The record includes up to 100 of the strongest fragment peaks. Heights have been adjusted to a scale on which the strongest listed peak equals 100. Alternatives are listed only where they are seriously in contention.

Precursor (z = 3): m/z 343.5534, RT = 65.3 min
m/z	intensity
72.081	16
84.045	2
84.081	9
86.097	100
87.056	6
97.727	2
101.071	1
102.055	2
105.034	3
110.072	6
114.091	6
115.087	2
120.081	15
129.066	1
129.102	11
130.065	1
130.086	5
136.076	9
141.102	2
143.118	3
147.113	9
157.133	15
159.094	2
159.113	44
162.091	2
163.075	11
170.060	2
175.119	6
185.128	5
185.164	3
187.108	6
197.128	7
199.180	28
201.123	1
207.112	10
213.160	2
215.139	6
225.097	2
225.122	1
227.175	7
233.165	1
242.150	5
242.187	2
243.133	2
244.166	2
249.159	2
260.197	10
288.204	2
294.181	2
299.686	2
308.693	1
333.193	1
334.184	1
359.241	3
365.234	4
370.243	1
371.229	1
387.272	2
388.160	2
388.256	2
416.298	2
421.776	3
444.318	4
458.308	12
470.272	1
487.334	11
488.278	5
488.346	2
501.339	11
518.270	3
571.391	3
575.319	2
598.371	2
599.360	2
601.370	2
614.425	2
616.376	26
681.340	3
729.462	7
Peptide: SVLLEAIRK
P(correct): 95%
Close rivals: -
Formula: C46H85N13O13
Calculated monoisotopic mass: 1027.6390 Da
Intensity explained: 64%
Bonds covered: 6 of 8
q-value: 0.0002
Protein: Actin-binding protein WASF1 (Wasf1, Q8R5H6)
Location: 499-507
Taxon: Mus musculus
Precursor neutral mass: 1027.638 Da
Fragment assignments: Imm-V (72.081); Imm-E-H2O (84.045); Imm-K-NH3 (84.081); Imm-L/I (86.097); Imm-E (102.055); y1-H2O (129.102); y1-NH3 (130.086); y1 (147.113); AI-CO internal (157.133); a2 (159.113); AI internal (185.128); VL-CO internal (185.164); b2 (187.108); LL-CO internal (199.180); VL internal (213.160); LE-CO internal (215.139); LE-H2O internal (225.122); LL internal (227.175); LE internal (243.133); y5-H2O++ (299.686); y5++ (308.693); y6++ (365.234); y3 (416.298); y7++ (421.776); EAIR internal (470.272); y4 (487.334); y5-H2O (598.371); y5 (616.376); y6 (729.462)

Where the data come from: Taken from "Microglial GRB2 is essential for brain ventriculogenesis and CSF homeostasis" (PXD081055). The sample derives from Mus musculus. Sample details: material: whole brain; genotype: microglia-specific Grb2 knockout (Cx3cr1-Cre Grb2 fl/fl); health: hydrocephalus. Protease for the digest: trypsin. How were the spectra acquired? On Q Exactive Plus, using HCD.